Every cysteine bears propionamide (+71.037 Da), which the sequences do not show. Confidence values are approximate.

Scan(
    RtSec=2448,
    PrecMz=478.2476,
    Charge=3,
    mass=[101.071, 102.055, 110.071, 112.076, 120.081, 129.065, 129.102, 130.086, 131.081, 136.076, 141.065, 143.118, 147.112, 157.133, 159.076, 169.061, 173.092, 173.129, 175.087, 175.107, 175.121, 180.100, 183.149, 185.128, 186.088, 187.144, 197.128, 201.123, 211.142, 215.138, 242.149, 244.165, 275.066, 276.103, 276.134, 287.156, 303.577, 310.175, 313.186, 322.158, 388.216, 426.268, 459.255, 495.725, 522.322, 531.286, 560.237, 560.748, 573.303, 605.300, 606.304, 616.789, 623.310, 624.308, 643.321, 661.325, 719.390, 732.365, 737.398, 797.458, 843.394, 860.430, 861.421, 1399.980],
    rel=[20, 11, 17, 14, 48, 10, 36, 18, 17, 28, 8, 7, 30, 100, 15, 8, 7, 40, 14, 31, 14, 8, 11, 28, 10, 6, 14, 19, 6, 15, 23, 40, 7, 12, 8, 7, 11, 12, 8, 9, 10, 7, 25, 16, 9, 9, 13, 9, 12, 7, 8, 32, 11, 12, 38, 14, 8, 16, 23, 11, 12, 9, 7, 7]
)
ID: ALGALM[Oxidation]QAW[Oxidation]AGSPK
Confidence in the match: 90%
PTMs: oxidation on M6 and oxidation on W9 | Monoisotopic mass: 1431.7180 Da | Precursor mass error: +2.0 ppm | Matched intensity: 44% | Bond coverage: 11 of 13 | Observed mass: 1431.721 Da | Order not fixed by the main ion series: A1-L2, G11-S12
Annotated peaks:
157.133	a2
244.165	y2
643.321	y6-H2O
129.102	y1-H2O
147.112	y1
185.128	b2
459.255	y5
242.149	b3
101.071	imm(Q)
130.086	y1-NH3
732.365	y7
495.725	y9-NH3²⁺
661.325	y6
573.303	b6
843.394	y8-NH3
388.216	y4
860.430	y8
322.158	y6-H2O²⁺
313.186	b4
426.268	b5

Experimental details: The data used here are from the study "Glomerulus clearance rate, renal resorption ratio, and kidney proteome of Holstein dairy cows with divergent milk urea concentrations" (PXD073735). Organism: Bos taurus. Protease used: trypsin. Measurements were performed with Q Exactive HF as the instrument.